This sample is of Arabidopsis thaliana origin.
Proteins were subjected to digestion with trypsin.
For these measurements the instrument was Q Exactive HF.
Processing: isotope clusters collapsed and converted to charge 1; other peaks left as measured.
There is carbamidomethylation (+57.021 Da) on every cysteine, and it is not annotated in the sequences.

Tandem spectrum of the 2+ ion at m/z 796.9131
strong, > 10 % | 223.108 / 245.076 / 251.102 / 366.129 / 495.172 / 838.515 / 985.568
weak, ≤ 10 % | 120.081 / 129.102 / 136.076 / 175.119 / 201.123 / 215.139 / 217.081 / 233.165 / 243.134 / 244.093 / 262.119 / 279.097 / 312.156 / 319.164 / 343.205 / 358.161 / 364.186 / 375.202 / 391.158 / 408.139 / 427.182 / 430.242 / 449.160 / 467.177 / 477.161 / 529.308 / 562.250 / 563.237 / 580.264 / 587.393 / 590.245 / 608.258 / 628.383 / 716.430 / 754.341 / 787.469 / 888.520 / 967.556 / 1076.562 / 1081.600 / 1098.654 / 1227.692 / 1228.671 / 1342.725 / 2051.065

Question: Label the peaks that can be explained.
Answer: y1 +R 175.119; y5 587.393; y6 +E 716.430; y7 +A 787.469; y8 +T 888.520; y9 +P 985.568; y10 +I 1098.654; y11 +E 1227.692; y12 +D 1342.725; b2 +SY 251.102; b3 +D 366.129; b4 +E 495.172; b5 +I 608.258; y9-H2O 967.556; b4-H2O 477.161; b5-H2O 590.245; a2 223.108; a4 467.177; a5 580.264; SL internal 201.123; EI-CO internal 215.139; ES internal 217.081; EI internal 243.134; DE internal 245.076; YD internal 279.097; DEI internal 358.161; YDE internal 408.139; imm Y 136.076

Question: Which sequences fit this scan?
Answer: SYDEIPTAESLVIR, probability 0.99

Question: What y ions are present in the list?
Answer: y1, y5, y6, y7, y8, y9, y10, y11 and y12.

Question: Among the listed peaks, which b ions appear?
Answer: b2, b3, b4 and b5.

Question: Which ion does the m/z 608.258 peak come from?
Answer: The identity of the m/z 608.258 peak is b5: the first 5 residues (SYDEI), charge 1+.